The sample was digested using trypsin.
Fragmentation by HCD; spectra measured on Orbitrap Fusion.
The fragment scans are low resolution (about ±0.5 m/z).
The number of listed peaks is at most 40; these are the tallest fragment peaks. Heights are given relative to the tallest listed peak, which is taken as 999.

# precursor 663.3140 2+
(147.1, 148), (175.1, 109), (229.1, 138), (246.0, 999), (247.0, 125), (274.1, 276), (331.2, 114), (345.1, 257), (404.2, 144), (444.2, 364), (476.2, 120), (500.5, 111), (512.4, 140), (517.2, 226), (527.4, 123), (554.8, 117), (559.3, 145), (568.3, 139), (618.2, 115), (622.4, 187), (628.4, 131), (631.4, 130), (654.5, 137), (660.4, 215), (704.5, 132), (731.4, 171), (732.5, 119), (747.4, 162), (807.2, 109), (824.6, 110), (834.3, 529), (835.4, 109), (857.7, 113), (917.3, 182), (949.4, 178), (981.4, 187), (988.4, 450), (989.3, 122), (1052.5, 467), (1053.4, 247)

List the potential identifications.
#1 C(+57.02)IAM(+15.99)SSTDGLVR: almost certain, 99%

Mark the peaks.
y1 175.1, a2 246.0, b2 or y2 274.1, b3 345.1, y4 444.2, y5 559.3, prec-H2O++ 654.5, y6 660.4, y7 747.4, y8 834.3, y8 isotope 835.4, y9 981.4, y10 1052.5, y10 isotope 1053.4

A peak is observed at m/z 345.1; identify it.
m/z: 345.1 | Ion: b3 | Description: the first 3 residues (CIA), charge 1+

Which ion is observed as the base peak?
m/z 246.0 is identified as a2, representing the first 2 residues (CI), charge 1+, minus CO.

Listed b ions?
b3.